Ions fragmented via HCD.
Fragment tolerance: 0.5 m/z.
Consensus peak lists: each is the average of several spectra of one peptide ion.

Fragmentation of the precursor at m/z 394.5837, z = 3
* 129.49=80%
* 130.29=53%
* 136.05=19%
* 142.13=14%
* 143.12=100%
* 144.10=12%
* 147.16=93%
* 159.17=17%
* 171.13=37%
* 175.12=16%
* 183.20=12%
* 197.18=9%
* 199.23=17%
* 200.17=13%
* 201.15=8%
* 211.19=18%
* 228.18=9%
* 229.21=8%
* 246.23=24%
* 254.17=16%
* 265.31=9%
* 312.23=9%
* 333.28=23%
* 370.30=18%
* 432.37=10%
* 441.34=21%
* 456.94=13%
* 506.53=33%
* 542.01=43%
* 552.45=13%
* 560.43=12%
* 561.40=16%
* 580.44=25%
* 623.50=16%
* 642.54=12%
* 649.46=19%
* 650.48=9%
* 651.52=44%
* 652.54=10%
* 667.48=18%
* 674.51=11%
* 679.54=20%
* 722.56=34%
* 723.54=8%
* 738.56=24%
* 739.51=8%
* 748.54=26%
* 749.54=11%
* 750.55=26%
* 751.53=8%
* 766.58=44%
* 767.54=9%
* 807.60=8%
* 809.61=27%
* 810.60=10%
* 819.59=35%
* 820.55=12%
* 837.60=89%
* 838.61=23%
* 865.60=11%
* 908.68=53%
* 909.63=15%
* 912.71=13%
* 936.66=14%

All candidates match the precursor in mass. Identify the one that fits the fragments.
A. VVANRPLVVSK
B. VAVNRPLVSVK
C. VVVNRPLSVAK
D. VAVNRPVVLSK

The peptide is VAVNRPLVSVK (B). Counting the matched b and y ions gives 9 for A, 12 for B, 6 for C and 7 for D.

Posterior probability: 99%
Annotation: 143.12 [a2], 147.16 [y1], 171.13 [b2], 228.18 [y2-H2O], 246.23 [y2], 333.28 [y3], 432.37 [y4], 456.94 [y8 2+], 506.53 [y9 2+], 542.01 [y10 2+], 642.54 [y6], 750.55 [b7], 751.53 [b7 M+1], 912.71 [y8], 936.66 [b9]